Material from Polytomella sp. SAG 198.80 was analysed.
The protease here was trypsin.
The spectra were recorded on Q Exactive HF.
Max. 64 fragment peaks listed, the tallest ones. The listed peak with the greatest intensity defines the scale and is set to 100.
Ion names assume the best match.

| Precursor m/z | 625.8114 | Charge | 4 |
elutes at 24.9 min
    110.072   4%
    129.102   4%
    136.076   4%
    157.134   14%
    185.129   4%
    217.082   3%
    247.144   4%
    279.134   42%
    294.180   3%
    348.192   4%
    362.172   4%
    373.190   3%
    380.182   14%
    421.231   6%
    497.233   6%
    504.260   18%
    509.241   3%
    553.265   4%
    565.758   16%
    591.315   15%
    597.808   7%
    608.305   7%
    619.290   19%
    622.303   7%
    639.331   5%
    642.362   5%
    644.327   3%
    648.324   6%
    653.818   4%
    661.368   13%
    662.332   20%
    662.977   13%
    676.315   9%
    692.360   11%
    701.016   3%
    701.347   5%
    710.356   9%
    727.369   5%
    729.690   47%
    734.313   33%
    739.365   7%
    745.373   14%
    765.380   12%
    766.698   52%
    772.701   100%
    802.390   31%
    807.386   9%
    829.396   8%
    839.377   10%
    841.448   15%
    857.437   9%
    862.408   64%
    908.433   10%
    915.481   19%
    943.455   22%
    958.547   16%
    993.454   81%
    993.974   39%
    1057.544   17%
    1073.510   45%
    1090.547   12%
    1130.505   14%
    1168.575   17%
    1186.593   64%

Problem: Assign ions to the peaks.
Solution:
* 504.260 = y4
* 619.290 = y5 +D
* 734.313 = y6 +D
* 862.408 = y7 +K
* 993.454 = y8 +M
* 497.233 = y8^2+
* 1130.505 = y9 +H
* 565.758 = y9^2+
* 622.303 = y10^2+ +I
* 829.396 = y13^2+ +REE
* 553.265 = y13^3+
* 943.455 = y15^2+ +LD
* 993.974 = y16^2+ +T
* 662.977 = y16^3+
* 729.690 = y18^3+ +SI
* 772.701 = y19^3+ +E
* 185.129 = b2 +AI
* 745.373 = b13-18^2+
* 157.134 = a2
* 217.082 = int(ES)
* 110.072 = H immonium

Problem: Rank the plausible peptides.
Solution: AIESITLDREEIHMKDDMTPR
Assignment confidence: high

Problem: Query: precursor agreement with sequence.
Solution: With a calculated m/z of 625.8097, the error comes to +2.7 ppm.

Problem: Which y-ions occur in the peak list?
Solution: y4, y5, y6, y7, y8, y9, y10, y13, y15, y16, y18 and y19.

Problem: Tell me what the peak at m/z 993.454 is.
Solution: The ion y8 gives the peak at m/z 993.454; it corresponds to the last 8 residues (MKDDMTPR), charge 1+.